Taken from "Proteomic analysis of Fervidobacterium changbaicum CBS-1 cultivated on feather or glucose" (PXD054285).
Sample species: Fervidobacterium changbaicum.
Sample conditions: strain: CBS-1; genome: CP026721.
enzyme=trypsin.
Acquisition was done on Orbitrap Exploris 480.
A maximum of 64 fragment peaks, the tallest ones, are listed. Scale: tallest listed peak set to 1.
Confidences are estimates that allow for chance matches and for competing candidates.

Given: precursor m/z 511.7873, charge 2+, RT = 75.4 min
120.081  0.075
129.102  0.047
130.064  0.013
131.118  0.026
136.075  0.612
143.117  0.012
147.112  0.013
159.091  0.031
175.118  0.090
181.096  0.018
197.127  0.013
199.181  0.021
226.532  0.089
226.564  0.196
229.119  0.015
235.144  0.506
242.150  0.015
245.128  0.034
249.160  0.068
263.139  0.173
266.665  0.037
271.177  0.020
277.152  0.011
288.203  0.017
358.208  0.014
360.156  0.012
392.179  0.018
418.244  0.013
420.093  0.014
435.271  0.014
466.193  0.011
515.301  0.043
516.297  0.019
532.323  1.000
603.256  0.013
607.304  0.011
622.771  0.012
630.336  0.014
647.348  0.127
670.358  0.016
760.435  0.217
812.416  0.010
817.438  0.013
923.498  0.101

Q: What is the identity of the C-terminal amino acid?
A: Arginine, written R.

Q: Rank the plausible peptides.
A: VYIDPFIR - 99%

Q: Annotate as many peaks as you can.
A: {"532.323": "y(4)", "136.075": "Imm-Y", "235.144": "a(2)", "760.435": "y(6)", "263.139": "b(2)", "647.348": "y(5)", "923.498": "y(7)", "175.118": "y(1)", "120.081": "Imm-F", "515.301": "y(4)-NH3", "266.665": "y(4)++", "245.128": "b(2)-H2O", "271.177": "y(2)-NH3", "392.179": "internal YID", "288.203": "y(2)", "229.119": "internal ID", "435.271": "y(3)", "358.208": "b(3)-H2O", "418.244": "y(3)-NH3", "360.156": "internal DPF"}

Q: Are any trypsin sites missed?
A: No, none.

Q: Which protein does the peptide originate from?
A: PDZ domain-containing protein (CBS1_03955, A0ABX5QR70), residues 56 to 63.